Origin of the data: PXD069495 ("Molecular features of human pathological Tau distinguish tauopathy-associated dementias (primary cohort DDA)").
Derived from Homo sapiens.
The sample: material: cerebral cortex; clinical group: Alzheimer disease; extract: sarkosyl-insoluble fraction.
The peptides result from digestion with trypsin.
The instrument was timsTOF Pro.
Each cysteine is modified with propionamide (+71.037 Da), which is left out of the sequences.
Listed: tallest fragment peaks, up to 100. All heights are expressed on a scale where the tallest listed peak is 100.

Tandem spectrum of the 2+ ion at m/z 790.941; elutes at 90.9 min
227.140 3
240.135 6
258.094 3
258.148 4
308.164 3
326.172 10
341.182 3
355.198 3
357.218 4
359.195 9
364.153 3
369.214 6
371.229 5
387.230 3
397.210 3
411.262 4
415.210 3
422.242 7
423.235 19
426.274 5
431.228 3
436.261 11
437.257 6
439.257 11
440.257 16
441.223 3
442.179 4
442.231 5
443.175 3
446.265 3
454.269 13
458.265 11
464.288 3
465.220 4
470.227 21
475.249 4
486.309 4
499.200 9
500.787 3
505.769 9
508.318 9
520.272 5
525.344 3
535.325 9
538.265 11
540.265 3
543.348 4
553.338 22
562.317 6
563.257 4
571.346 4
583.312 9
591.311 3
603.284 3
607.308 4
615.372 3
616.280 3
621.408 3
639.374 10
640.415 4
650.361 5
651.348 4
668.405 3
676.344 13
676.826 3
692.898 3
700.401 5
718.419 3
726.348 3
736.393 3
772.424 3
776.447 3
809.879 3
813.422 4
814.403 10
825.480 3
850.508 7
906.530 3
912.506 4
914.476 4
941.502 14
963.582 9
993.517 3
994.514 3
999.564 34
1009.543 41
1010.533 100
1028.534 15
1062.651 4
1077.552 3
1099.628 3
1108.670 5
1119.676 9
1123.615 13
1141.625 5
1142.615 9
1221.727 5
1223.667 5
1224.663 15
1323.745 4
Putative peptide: ASVVTLPVYLN[Deamidated]FTR - very strong
Modifications: deamidation on N11
Monoisotopic mass: 1579.8610 Da
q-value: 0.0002
Source protein: Cytoplasmic dynein 1 heavy chain 1 (DYNC1H1, Q14204)
Organism: Homo sapiens
Ion assignments: 423.235 (y3); 538.265 (y4); 651.348 (y5); 814.403 (y6); 1010.533 (y8); 505.769 (y8²⁺); 1123.615 (y9); 562.317 (y9²⁺); 1224.663 (y10); 1323.745 (y11); 258.148 (b3); 357.218 (b4); 458.265 (b5); 571.346 (b6); 668.405 (b7); 993.517 (y8-NH3); 240.135 (b3-H2O); 440.257 (b5-H2O); 553.338 (b6-H2O); 912.506 (b9-H2O); 1141.625 (b11-NH3); 543.348 (a6); 364.153 (int N[Deamidated]FT); 411.262 (int VTLP); 994.514 (y8-NH3+i)